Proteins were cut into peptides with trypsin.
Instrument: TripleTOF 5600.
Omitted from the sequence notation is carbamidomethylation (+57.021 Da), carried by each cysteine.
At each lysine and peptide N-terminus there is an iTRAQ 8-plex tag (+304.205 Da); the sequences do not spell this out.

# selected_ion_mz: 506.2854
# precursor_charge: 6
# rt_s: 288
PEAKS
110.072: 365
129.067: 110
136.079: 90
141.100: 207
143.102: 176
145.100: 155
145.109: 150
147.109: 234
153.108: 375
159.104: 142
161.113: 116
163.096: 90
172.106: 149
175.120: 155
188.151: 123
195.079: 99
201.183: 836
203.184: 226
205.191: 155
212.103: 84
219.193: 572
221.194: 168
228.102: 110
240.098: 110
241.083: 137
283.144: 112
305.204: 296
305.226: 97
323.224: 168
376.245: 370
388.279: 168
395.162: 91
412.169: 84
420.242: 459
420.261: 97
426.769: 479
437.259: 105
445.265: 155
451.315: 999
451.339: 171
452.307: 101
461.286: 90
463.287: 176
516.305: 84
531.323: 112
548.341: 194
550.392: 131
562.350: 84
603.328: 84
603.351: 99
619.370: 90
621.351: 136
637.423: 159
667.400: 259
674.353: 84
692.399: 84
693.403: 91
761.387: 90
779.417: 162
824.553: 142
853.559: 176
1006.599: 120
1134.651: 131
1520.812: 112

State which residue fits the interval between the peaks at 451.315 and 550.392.
The interval measures 99.077 and matches valine (V), residue mass 99.068.

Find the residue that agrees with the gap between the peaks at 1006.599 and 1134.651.
For a gap of 128.052, the match is glutamine (Q), with residue mass 128.059.

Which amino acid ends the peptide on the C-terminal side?
K, lysine.

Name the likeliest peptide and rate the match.
- DKPGQEQEQAKDESVK [99%]

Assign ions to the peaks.
451.315 is y1, 550.392 is y2, 637.423 is y3, 420.242 is b1, 426.769 is b2^2, 1006.599 is b4, 1134.651 is b5, 1520.812 is b8, 824.553 is a2, 619.370 is int AKD

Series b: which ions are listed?
b1, b2, b4, b5 and b8.

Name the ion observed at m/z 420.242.
That's b1 at m/z 420.242, in other words the first residue (D), charge 1+.

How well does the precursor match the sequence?
Error in ppm: -5.7 (calculated m/z 506.2883).

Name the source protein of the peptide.
Protein disulfide-isomerase (Ahy_A07g033739, A0A445C9Y8), residues 486 to 501.